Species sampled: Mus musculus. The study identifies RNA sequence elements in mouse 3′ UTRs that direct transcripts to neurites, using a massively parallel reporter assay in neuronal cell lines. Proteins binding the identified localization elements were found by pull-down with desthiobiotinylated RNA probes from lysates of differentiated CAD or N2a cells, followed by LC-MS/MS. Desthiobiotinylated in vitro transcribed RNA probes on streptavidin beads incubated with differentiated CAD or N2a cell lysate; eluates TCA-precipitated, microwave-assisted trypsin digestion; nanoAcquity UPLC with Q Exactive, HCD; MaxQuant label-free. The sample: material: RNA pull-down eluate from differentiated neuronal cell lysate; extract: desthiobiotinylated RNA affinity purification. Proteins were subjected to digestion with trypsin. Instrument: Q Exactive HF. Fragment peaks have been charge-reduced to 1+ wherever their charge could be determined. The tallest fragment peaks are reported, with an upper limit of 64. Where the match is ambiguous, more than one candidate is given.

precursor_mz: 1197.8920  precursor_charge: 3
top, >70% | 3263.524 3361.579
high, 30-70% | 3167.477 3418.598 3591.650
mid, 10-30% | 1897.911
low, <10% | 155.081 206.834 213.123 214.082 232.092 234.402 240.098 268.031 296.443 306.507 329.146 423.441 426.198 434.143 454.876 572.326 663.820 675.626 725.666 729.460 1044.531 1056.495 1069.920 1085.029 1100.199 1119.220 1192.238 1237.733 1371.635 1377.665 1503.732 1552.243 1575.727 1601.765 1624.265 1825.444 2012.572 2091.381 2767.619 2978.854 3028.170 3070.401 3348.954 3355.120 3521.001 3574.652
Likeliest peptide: SSGPPPPSGSSGSEAAAGAAAPASQHPATGTGAVQTEAM(ox)K - tentative, 60%
Measured neutral mass: 3590.654 Da
Fragment ions: 1377.665 y(14) | 1897.911 y(19) | 3263.524 y(36) | 232.092 b(3) | 329.146 b(4) | 426.198 b(5) | 1044.531 y(11)-64 | 214.082 b(3)-18 | 3591.650 precursor